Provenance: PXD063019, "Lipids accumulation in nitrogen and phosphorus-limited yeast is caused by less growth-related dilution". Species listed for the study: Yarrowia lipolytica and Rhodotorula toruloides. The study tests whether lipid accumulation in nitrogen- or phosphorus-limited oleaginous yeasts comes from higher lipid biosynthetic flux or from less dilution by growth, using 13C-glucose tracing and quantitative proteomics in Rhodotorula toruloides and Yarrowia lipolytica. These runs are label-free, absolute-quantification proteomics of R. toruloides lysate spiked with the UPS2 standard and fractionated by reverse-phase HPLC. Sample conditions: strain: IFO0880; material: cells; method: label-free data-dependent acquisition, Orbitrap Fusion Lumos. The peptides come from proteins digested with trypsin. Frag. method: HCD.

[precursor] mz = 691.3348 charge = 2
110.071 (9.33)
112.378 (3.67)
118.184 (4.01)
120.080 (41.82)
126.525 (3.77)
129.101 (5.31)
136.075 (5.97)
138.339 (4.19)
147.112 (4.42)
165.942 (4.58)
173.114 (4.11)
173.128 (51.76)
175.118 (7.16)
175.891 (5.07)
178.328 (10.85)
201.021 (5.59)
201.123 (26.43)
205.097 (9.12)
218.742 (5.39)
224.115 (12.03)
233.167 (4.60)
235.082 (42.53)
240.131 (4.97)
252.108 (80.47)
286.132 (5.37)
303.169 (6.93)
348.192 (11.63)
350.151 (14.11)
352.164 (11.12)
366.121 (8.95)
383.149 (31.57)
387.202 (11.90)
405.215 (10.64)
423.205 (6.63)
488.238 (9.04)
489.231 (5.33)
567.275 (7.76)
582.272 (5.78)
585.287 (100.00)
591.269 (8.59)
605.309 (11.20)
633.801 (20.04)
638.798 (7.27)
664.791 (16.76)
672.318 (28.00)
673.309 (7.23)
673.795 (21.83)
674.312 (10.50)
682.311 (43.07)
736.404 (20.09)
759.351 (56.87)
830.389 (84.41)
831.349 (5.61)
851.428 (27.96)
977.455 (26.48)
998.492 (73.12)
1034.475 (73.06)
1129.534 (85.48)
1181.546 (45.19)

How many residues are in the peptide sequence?
Length: 13 residues.

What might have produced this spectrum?
SLFGFASSPPDEK (99%)

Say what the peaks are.
y1 at 147.11, y4 at 488.24, y5 at 585.29, y6 at 672.32, y7 at 759.35, y8 at 830.39, y9 at 977.46, y9++ at 489.23, y10 at 1034.48, y11 at 1181.55, b2 at 201.12, b3 at 348.19, b4 at 405.22, y1-H2O at 129.10, y5-H2O at 567.28, y11-H2O++ at 582.27, b4-H2O at 387.20, b6-H2O at 605.31, a2 at 173.13, internal FG at 205.10, internal FGF at 352.16, internal FGFA at 423.21, imm F at 120.08

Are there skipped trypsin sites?
The peptide contains none.

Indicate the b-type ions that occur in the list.
b2, b3 and b4.

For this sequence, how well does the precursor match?
The calculated value is m/z 691.3353, and the resulting error is -0.8 ppm.

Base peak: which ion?
Assignment for m/z 585.287: y5, i.e. the last 5 residues (PPDEK), charge 1+.